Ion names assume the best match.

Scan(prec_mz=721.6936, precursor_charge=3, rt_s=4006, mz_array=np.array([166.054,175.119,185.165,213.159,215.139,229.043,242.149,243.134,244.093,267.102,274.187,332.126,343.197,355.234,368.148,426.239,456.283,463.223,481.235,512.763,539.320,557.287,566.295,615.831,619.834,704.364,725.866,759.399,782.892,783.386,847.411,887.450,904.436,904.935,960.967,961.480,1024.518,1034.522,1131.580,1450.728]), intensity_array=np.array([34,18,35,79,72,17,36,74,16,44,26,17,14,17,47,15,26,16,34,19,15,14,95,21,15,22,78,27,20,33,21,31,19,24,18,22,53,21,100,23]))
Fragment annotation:
- 175.119: y1
- 274.187: y2
- 759.399: y6
- 887.450: y7
- 1024.518: y8
- 512.763: y8^2
- 619.834: y10^2
- 1450.728: y12
- 725.866: y12^2
- 782.892: y13^2
- 847.411: y14^2
- 904.436: y15^2
- 960.967: y16^2
- 243.134: b2
- 215.139: a2
- 904.935: y15^2 iso1
Ranked matches:
1. LELNENPDTLHQDIQEVR: near certain
Theoretical neutral mass: 2162.0604 Da | Mass error: -0.6 ppm | Share of listed intensity explained: 40% | Cleavages seen: 11 of 17 | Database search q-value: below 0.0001 | Protein: Clavesin-2 (CLVS2, Q5SYC1) | Residues: 18-35 | Order not fixed by the main ion series: L1-E2, P7-D8, T9-L10, D13-E16

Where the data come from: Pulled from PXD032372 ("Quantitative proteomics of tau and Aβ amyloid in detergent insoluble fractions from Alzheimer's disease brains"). Source organism: Homo sapiens. Proteolysis was carried out with trypsin. These are HCD spectra acquired on Orbitrap Eclipse.